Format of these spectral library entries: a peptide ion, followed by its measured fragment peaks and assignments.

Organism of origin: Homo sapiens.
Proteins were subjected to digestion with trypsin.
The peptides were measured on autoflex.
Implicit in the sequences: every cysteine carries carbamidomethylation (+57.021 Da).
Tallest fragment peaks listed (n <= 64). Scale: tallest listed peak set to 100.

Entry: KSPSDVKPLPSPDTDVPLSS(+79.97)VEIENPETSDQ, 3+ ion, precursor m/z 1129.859
1622.249 / 6
1521.732 / 8
1520.721 / 6
1470.226 / 10
1469.703 / 10 (b27++)
1357.156 / 41 (b25++ iso1)
1356.651 / 14 (b25++)
1308.158 / 7
1299.627 / 15 (b24++)
1235.099 / 24 (b23++)
1179.579 / 14
1178.567 / 13 (b22++)
1132.233 / 6
1131.793 / 8
1123.854 / 16 (p-H2O+++)
1120.006 / 6
1118.184 / 15
1115.059 / 5
1097.535 / 13
1091.537 / 21
1081.828 / 8
1081.167 / 7
1075.839 / 7
1065.056 / 14 (b21-H3PO4++)
1035.416 / 5
1033.449 / 10
1016.008 / 8
1014.817 / 10
981.006 / 8 (b19++)
974.792 / 8
952.543 / 20 (b9+)
937.997 / 14
925.448 / 6
919.359 / 23 (y8+)
880.952 / 10 (b17++)
832.428 / 92 (b16++)
792.320 / 13
790.319 / 49 (y7+)
783.408 / 6
782.895 / 18 (b15++)
773.290 / 6 (y7-NH3+)
743.408 / 15
742.404 / 13 (b7+)
725.885 / 11
712.314 / 7
710.875 / 5
710.857 / 5
690.366 / 6
676.279 / 100 (y6+)
675.359 / 12
658.263 / 11 (y6-H2O+)
614.330 / 6
579.232 / 7 (y5+)
568.813 / 18 (b11++)
561.212 / 5 (y5-H2O+)
530.210 / 9 (internal PETSD)
516.246 / 7
515.242 / 6 (b5+)
450.180 / 35 (y4+)
442.185 / 5
349.134 / 17 (y3+)
331.125 / 5 (y3-H2O+)
262.101 / 10 (y2+)
244.098 / 5
P(correct): 0.85
Alternatives: KSPSDVKPLPSPDTDVPLS(+79.97)SVEIENPETSDQ 0.15

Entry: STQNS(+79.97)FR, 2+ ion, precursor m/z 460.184
832.322 / 8 (y6+)
824.316 / 4
821.406 / 7
772.356 / 4
744.334 / 4
742.250 / 5
734.343 / 10 (y6-H3PO4+)
731.284 / 23 (y5+)
714.295 / 5
714.259 / 60 (y5-NH3+)
713.275 / 26 (y5-H2O+)
704.331 / 4
659.352 / 5
652.334 / 5
651.307 / 4
644.278 / 5
633.308 / 84 (y5-H3PO4+)
616.283 / 77
615.297 / 29
614.196 / 11
603.232 / 22 (y4+)
599.256 / 9
598.271 / 5
586.210 / 6 (y4-NH3+)
567.179 / 5
523.259 / 5
516.211 / 8
506.236 / 4
505.248 / 100 (y4-H3PO4+)
499.162 / 6
489.186 / 3 (y3+)
488.223 / 8
478.261 / 4
468.236 / 7
451.680 / 6 (p-NH3++)
451.230 / 6
451.179 / 4 (p-H2O++)
416.670 / 7 (y6++)
415.157 / 4
414.171 / 8
403.225 / 4
394.215 / 4
391.242 / 4
391.207 / 19 (y3-H3PO4+)
389.185 / 7
380.722 / 4
377.641 / 4
376.186 / 5
366.141 / 4 (y5++)
359.156 / 4
351.161 / 4
349.130 / 4
332.645 / 4
325.132 / 5
322.185 / 14 (y2+)
320.656 / 4
312.126 / 4
300.129 / 5
285.171 / 6
268.649 / 6
240.096 / 6
209.058 / 4
189.085 / 5 (b2+)
175.117 / 5 (y1+)
P(correct): 0.99

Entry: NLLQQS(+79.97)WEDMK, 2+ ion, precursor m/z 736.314
1451.293 / 13
1244.509 / 65 (y9+)
1148.538 / 13
1147.516 / 36
1146.525 / 31 (y9-H3PO4+)
1132.443 / 26
1131.423 / 54 (y8+)
1114.388 / 78 (y8-NH3+)
1113.405 / 42 (y8-H2O+)
1078.502 / 14
1033.431 / 58 (y8-H3PO4+)
1016.410 / 43
1015.434 / 20
986.343 / 36 (y7-NH3+)
933.459 / 12
907.374 / 14
905.804 / 12
905.380 / 100 (y7-H3PO4+)
898.470 / 12
888.353 / 68
887.375 / 22
883.359 / 21
875.297 / 71 (y6+)
855.432 / 11
852.440 / 13 (b7-H3PO4+)
778.317 / 25
777.324 / 29 (y6-H3PO4+)
726.210 / 10
719.294 / 14
708.310 / 23
708.296 / 28 (y5+)
688.858 / 10
687.330 / 27 (p-H3PO4++)
684.294 / 11
678.334 / 15
658.319 / 11
648.752 / 11
635.293 / 26
627.747 / 15
626.784 / 13
622.750 / 73 (y9++)
609.269 / 14
605.233 / 15
574.760 / 13
574.261 / 11
571.700 / 11
566.706 / 19
566.212 / 46 (y8++)
563.188 / 10
558.779 / 10
524.224 / 15
522.227 / 22 (y4+)
522.214 / 27
469.280 / 11 (b4+)
469.268 / 11
393.177 / 29 (y3+)
358.238 / 16
341.228 / 17
341.215 / 51 (b3+)
282.177 / 10
261.146 / 16
228.134 / 19 (b2+)
200.139 / 21 (a2+)
183.117 / 14
P(correct): 0.99